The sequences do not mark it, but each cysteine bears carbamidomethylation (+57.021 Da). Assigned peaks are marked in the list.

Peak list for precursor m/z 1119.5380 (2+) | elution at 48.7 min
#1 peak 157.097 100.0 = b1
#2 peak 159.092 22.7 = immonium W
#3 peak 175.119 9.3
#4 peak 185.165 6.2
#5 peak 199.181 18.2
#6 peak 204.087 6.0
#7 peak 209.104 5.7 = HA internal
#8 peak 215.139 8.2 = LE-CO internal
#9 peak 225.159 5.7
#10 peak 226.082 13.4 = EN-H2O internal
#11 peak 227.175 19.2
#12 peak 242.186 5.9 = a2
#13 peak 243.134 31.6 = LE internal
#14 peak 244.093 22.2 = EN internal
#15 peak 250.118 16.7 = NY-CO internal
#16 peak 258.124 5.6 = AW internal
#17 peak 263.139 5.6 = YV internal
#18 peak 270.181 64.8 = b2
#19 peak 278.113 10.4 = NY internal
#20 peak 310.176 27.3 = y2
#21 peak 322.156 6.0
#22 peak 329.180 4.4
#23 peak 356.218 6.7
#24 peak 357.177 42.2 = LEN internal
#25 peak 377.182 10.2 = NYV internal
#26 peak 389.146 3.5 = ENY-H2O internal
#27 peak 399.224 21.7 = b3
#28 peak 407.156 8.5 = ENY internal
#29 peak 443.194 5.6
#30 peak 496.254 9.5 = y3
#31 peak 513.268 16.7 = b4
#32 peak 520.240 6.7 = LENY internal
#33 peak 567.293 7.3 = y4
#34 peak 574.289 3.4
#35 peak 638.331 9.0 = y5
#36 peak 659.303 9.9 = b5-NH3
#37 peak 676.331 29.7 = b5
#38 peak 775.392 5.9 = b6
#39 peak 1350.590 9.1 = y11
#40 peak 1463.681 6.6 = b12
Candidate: (carb)-LLENYVIEQCTGHAAWYK
Reliability: fairly confident, 90%
Modifications: carbamylation on the N-terminus
Chemical formula: C101H148N26O30S
Calculated monoisotopic mass: 2237.0575 Da
Precursor error: +1.7 ppm
Matched intensity: 86%
Backbone bonds with an ion: 12 of 17
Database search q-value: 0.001

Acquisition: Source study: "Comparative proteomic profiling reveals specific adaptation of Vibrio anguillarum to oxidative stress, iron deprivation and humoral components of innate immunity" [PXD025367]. Protease: trypsin. The fragmentation method was HCD, and the measurements were made on Q Exactive.